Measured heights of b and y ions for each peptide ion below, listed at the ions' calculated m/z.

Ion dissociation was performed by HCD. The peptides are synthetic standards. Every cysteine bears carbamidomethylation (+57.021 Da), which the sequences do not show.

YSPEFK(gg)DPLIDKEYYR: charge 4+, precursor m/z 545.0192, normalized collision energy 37
175.119	270	y1
251.103	390	b2
338.182	150	y2
379.695	160	y5++
399.549	130	y9+++
437.209	180	y6++
477.198	10	b4
493.751	330	y7++
501.246	539	y3
550.293	250	y8++
598.819	829	y9++
630.288	659	y4
642.991	40	y14+++
656.333	110	y10++
758.383	689	y5
777.402	30	y11++
850.936	40	y12++
873.410	999	y6
915.457	20	y13++
986.494	599	y7
1099.578	140	y8
1196.631	310	y9
1311.658	90	y10

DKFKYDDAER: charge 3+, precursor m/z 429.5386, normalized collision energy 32
175.119	260	y1
244.129	100	b2
304.162	170	y2
375.199	490	y3
391.198	160	b3
399.195	40	b6++
448.709	260	y7++
490.226	500	y4
519.293	40	b4
522.243	260	y8++
605.253	529	y5
768.316	999	y6
896.411	90	y7

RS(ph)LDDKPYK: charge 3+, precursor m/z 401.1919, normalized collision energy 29
147.113	310	y1
204.118	70	y3++
268.166	120	y4++
310.176	340	y2
324.107	90	b2
325.679	500	y5++
383.193	30	y6++
407.229	999	y3
446.700	30	b7++
535.324	50	y4
552.218	190	b4
650.351	50	y5
667.245	90	b5
765.378	40	y6
795.340	20	b6

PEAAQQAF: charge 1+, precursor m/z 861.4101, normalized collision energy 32
166.086	120	y1
227.103	569	b2
237.123	100	y2
298.140	999	b3
365.182	90	y3
369.177	589	b4
497.235	539	b5
625.294	340	b6
696.331	140	b7

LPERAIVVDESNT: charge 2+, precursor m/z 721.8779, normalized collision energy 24
120.066	70	y1
234.108	290	y2
321.140	200	y3
390.242	50	b7++
439.777	30	b8++
450.183	60	y4
496.288	40	b4
497.290	190	b9++
561.811	220	b10++
565.210	190	y5
567.325	70	b5
605.327	150	b11++
662.349	410	b12++
664.278	190	y6
665.336	120	y12++
680.409	460	b6
763.347	120	y7
779.477	689	b7
878.546	999	b8
993.573	340	b9
1122.615	420	b10
1209.647	430	b11

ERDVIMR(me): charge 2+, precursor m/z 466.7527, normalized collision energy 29
189.135	420	y1
286.151	70	b2
320.175	120	y2
401.178	120	b3
402.231	999	y6++
433.259	250	y3
500.246	50	b4
532.328	180	y4
613.330	210	b5
647.354	370	y5
744.371	290	b6

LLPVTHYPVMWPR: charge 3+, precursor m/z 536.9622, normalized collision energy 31
175.119	20	y1
227.175	200	b2
272.172	110	y2
295.149	10	y4++
393.210	260	y6++
458.251	150	y3
474.742	50	y7++
543.271	120	y8++
589.292	380	y4
593.795	240	y9++
643.329	90	y10++
688.360	130	y5
691.856	759	y11++
748.398	20	y12++
785.413	999	y6
948.476	340	y7
1085.535	100	y8
1186.583	80	y9

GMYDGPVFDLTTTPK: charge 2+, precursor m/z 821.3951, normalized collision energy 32
147.113	70	y1
189.069	350	b2
244.166	679	y2
345.213	240	y3
352.133	110	b3
446.261	150	y4
467.159	60	b4
511.282	20	y9++
524.181	40	b5
547.309	300	y5
559.808	230	y10++
588.319	110	y11++
660.393	340	y6
720.302	40	b7
727.364	50	y13++
775.420	509	y7
922.488	999	y8
1021.556	200	y9
1118.609	719	y10
1175.631	859	y11
1290.658	639	y12
1453.721	150	y13